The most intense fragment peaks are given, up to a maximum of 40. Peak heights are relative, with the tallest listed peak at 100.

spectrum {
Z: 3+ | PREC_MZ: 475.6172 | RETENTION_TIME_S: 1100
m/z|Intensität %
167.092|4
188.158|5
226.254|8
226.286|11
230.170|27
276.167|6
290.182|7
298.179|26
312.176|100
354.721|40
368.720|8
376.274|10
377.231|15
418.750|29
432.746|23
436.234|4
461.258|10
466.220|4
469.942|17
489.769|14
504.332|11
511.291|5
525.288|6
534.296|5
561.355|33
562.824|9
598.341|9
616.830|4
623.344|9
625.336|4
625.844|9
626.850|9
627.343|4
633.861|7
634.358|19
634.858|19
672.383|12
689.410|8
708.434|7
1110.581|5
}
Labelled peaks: 376.274 y1+ +K[TMT6plex] | 504.332 y3+ +GA | 561.355 y4+ +G | 689.410 y5+ +Q | 562.824 y9++ | 623.344 b4+ | 312.176 b4++ | 368.720 b5++ +L | 432.746 b6++ +Q | 461.258 b7++ +G | 489.769 b8++ +G | 525.288 b9++ +A | 672.383 y5-NH3+ | 469.942 prec-NH3+++ | 230.170 intact tag
Peptide call: [TMT6plex]-AGAH[Carbamidomethyl]LQGGAK[TMT6plex] (confidence 70%)
Measured neutral mass: 1423.830 Da

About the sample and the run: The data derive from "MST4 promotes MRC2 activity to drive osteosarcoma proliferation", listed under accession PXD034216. Origin (species): Homo sapiens. Sample conditions: strain: SaOS-2; material: osteosarcoma cells; tmt mix: MST4 overexpression and empty vector control, three replicates each. Proteolysis was carried out with trypsin. These are HCD spectra acquired on Orbitrap Fusion.